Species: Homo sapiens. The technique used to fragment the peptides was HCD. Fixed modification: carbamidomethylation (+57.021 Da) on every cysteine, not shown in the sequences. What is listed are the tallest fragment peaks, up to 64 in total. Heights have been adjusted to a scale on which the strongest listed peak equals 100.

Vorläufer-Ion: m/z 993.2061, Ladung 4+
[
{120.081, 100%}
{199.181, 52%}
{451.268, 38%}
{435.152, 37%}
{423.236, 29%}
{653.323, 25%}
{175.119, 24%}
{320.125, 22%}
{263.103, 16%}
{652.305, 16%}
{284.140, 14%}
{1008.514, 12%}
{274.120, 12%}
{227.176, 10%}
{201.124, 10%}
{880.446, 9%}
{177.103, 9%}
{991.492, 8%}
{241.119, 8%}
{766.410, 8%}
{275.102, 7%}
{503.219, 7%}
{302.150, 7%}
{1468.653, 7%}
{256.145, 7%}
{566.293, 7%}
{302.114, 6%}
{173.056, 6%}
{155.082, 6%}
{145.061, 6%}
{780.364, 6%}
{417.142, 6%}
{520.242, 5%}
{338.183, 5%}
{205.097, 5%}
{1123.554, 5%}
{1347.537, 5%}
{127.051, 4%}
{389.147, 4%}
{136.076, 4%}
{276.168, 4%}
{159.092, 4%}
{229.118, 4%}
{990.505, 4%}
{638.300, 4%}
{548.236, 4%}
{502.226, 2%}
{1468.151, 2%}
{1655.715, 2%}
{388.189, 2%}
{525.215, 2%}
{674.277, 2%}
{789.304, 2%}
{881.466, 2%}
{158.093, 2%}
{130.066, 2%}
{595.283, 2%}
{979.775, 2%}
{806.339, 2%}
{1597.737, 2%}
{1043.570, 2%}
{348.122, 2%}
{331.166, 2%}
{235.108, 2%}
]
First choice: [Carbamyl]-WASLGQPNWDMRDGFDISGNPWICDQNLSDLYR [90%]
Modified residues: carbamylation on the N-terminus | Formula: C174H249N49O55S2 | Calculated monoisotopic mass: 3968.7635 Da | Error: +8.0 ppm | Matched intensity: 66% | Protein match: Leucine-rich alpha-2-glycoprotein (LRG1, P02750) | Protein positions: 280-312 | Measured neutral mass: 3968.795 Da | Stretches of unproven order: W1-D25
Matched peaks: {"120.081": "imm(F)", "127.051": "internal SG-H2O", "136.076": "imm(Y)", "145.061": "internal SG", "158.093": "y1-NH3+", "159.092": "imm(W)", "173.056": "internal DG", "175.119": "y1+", "177.103": "internal GF-CO", "201.124": "internal SL", "205.097": "internal GF", "229.118": "internal DI", "235.108": "internal FD-CO", "256.145": "internal PW-CO", "263.103": "internal FD", "274.120": "internal WD-CO", "284.140": "internal PW", "302.114": "internal WD", "320.125": "internal DGF", "338.183": "y2+", "389.147": "internal ICD", "435.152": "internal DGFD", "451.268": "y3+", "566.293": "y4+", "653.323": "y5+", "766.410": "y6+", "880.446": "y7+", "990.505": "y8-H2O+", "991.492": "y8-NH3+", "1008.514": "y8+", "1468.653": "b12-NH3+"}